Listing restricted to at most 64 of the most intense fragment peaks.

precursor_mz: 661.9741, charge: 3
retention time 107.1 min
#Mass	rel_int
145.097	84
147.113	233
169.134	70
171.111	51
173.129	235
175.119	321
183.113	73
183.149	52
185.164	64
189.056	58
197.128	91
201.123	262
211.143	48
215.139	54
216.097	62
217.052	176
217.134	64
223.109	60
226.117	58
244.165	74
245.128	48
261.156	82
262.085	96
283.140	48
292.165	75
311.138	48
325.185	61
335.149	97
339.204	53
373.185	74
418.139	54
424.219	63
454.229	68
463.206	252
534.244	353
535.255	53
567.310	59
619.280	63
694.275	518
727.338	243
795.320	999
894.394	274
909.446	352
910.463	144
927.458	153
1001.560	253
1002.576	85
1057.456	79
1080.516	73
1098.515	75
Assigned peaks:
175.119 y1 +R
335.149 y2 +C[Carbamidomethyl]
463.206 y3 +Q
534.244 y4 +A
694.275 y5 +C[Carbamidomethyl]
795.320 y6 +T
894.394 y7 +V
1057.456 y8 +Y
211.143 b2 +LP
567.310 b5 +VQE
727.338 b6 +C[Carbamidomethyl]
927.458 b8 +LS
909.446 b8-H2O
183.149 a2
169.134 int(PV-CO)
173.129 int(LS-CO)
183.113 int(LS-H2O)
197.128 int(PV)
201.123 int(LS)
262.085 int(TC[Carbamidomethyl])
325.185 int(PVQ)
418.139 int(QEC[Carbamidomethyl])
454.229 int(PVQE)
Peptide call: LPVQEC[Carbamidomethyl]LSYVTC[Carbamidomethyl]AQC[Carbamidomethyl]R
Match confidence: 99%
Formula: C82H134N24O27S3 | Theoretical neutral mass: 1982.9012 Da | Mass error: -0.4 ppm | Bond coverage: 11 of 15 | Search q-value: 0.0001 | Order not fixed by the main ion series: L1-P2, V3-E5, L7-S8

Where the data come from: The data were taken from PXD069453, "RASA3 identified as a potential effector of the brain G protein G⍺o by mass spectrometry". The sample analysed here came from Mus musculus. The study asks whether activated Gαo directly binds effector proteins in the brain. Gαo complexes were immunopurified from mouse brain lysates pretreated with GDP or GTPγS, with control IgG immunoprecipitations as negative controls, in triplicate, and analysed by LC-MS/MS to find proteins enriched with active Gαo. The proteins were cleaved with trypsin. Spectra were acquired on Q Exactive Plus.